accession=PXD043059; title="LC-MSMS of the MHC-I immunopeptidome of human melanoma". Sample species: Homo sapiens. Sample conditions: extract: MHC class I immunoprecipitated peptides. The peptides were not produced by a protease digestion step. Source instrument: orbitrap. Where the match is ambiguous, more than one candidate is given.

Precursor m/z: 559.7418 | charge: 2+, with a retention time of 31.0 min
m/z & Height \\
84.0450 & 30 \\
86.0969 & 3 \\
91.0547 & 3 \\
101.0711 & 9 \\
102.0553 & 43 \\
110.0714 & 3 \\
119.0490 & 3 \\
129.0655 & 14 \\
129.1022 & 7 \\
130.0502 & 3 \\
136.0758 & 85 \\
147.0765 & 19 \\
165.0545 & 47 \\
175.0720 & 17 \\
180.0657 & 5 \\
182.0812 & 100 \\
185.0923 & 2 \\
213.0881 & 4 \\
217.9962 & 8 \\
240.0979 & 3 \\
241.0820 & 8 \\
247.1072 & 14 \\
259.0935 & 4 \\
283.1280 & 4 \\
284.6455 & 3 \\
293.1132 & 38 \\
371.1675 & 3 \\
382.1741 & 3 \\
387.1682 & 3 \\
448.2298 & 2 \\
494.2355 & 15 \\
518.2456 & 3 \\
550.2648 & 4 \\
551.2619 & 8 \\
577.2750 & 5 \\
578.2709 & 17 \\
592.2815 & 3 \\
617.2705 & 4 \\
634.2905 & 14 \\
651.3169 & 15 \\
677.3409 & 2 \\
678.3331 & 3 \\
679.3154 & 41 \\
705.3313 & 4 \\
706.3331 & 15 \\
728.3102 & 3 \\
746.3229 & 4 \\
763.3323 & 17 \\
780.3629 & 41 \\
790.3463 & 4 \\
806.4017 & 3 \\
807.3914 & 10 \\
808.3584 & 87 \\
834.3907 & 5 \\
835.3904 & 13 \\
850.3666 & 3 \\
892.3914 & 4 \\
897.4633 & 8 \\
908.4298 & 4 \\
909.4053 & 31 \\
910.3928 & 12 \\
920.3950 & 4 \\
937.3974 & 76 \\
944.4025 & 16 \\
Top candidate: SSYRGQEEY, very strong
Formula: C47H67N13O19
Cleavages seen: 6 of 8
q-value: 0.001
Measured neutral mass: 1117.469 Da
Fragment annotation:
ion	m/z
imm(E-18)	84.0450
imm(Q)	101.0711
imm(E)	102.0553
imm(Y)	136.0758
a2	147.0765
b2	175.0720
y1	182.0812
internal-EE-18	241.0820
internal-EE	259.0935
y2-18	293.1132
y6-18^2	382.1741
b4	494.2355
b5	551.2619
a6	651.3169
b6	679.3154
y6-18	763.3323
a7	780.3629
b7-18	790.3463
b7	808.3584
a8	909.4053
b8	937.3974
y7	944.4025